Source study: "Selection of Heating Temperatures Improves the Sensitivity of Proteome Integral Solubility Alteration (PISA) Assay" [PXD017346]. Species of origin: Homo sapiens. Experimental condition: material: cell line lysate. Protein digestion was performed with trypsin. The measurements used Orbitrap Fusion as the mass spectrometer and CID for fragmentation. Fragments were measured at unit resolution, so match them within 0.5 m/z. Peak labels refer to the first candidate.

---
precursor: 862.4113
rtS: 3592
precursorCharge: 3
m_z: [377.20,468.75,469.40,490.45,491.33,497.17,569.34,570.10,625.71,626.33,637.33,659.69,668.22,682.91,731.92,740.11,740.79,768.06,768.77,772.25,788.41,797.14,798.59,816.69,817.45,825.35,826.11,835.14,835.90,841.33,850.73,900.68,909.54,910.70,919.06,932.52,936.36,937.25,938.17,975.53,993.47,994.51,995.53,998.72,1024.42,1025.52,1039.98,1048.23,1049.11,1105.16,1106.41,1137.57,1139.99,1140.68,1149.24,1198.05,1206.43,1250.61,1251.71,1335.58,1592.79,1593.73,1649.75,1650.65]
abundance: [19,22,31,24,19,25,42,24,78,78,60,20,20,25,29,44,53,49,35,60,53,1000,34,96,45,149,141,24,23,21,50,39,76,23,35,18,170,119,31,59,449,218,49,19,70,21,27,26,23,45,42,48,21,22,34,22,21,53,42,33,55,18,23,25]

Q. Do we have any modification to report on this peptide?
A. Yes. To be listed: a TMT 6/10/11-plex tag on the N-terminus, carbamidomethylation on C2 and oxidation on M17.

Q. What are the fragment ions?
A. [(377.20, "y3"), (468.75, "y8(2+)"), (637.33, "y5"), (797.14, "b12(2+)"), (816.69, "b13-18(2+)"), (825.35, "b13(2+)"), (936.36, "y8"), (937.25, "y8+i"), (993.47, "y9"), (994.51, "y9+i"), (1024.42, "b7"), (1025.52, "b7+i"), (1105.16, "b18(2+)"), (1137.57, "b8"), (1250.61, "b9"), (1251.71, "b9+i"), (1335.58, "y12"), (1592.79, "b12"), (1593.73, "b12+i"), (1649.75, "b13"), (1650.65, "b13+i")]

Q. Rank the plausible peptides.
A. [TMT6plex]-GC[Carbamidomethyl]FSDLDLIDNLGPAMM[Oxidation]LSDR
P(correct): 90%
Close rivals: [TMT6plex]-GC[Carbamidomethyl]FSDLDLIDNLGPAM[Oxidation]MLSDR (prob. 10%)
Same sequence; the site is what is uncertain.